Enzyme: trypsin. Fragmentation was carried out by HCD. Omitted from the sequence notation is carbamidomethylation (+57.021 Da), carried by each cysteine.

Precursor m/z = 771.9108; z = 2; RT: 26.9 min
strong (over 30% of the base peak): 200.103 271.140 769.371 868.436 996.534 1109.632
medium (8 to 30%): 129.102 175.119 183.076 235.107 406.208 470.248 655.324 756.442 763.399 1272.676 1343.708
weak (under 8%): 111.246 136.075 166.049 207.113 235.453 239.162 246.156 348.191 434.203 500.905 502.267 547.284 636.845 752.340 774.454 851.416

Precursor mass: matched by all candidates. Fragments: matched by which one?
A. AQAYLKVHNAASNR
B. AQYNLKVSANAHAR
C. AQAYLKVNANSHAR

Result: C, AQAYLKVNANSHAR. Matched ions (b and y): 13 for A, 4 for B and 16 for C.

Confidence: 99%
Ions assigned: 868.436 (y8) | 996.534 (y9) | 271.140 (b3) | 769.371 (y7) | 200.103 (b2) | 1109.632 (y10) | 183.076 (b2-NH3) | 1343.708 (y12) | 470.248 (y4) | 406.208 (a4) | 175.119 (y1) | 655.324 (y6) | 1272.676 (y11) | 763.399 (precursor-NH3++) | 235.107 (internal-AY) | 756.442 (b7-H2O) | 774.454 (b7) | 752.340 (y7-NH3) | 434.203 (b4) | 851.416 (y8-NH3) | 547.284 (b5) | 636.845 (y11++) | 246.156 (y2) | 348.191 (internal-AYL) | 207.113 (internal-AY-CO) | 136.075 (immonium Y)